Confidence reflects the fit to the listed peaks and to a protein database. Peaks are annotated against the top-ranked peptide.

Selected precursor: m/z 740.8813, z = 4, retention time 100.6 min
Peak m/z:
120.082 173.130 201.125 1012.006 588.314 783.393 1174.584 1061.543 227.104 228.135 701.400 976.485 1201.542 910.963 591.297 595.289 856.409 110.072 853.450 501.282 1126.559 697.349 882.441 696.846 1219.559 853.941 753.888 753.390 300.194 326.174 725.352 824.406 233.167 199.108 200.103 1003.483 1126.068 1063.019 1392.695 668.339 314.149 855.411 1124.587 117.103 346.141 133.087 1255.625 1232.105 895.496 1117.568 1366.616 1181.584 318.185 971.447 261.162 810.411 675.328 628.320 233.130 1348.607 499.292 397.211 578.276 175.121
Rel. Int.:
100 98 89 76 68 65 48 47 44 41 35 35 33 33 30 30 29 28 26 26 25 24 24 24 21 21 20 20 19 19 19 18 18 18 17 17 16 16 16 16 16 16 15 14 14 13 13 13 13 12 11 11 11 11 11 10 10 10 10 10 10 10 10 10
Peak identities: [(173.130, "a2+"), (201.125, "b2+"), (1012.006, "y17++"), (588.314, "y5+"), (783.393, "y20+++"), (1174.584, "y20++"), (1061.543, "y18++"), (227.104, "int. PE"), (228.135, "int. VQ"), (701.400, "y6+"), (976.485, "y16++"), (910.963, "y15++"), (110.072, "Imm-H"), (853.450, "y14++"), (501.282, "y4+"), (697.349, "y11++ isotope"), (696.846, "y11++"), (753.888, "y12++ isotope"), (753.390, "y12++"), (300.194, "b3+"), (326.174, "int. PEV"), (199.108, "int. PT"), (200.103, "int. QA"), (1003.483, "y17-NH3++"), (1126.068, "y19++"), (1392.695, "y11+"), (314.149, "int. QAN"), (1124.587, "y9+"), (1255.625, "y10+"), (628.320, "y10++"), (499.292, "b5+"), (397.211, "int. PEVA"), (175.121, "y1+")]
Top candidate: SLVQANPEVAMDSIIHMTQH(+57.02)ISPTQR (confidence 75%)
Neutral mass: 2959.496 Da

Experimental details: Source organism: Homo sapiens. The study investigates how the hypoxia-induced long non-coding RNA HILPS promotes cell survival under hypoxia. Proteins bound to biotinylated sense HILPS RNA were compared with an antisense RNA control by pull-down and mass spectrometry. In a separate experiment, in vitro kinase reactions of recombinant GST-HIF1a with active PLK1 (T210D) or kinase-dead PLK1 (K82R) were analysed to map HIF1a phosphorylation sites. Conditions of this sample: material: RNA pull-down eluate; treatment: bait: biotinylated antisense HILPS RNA (control). Enzyme: trypsin. Instrument: Q Exactive, HCD.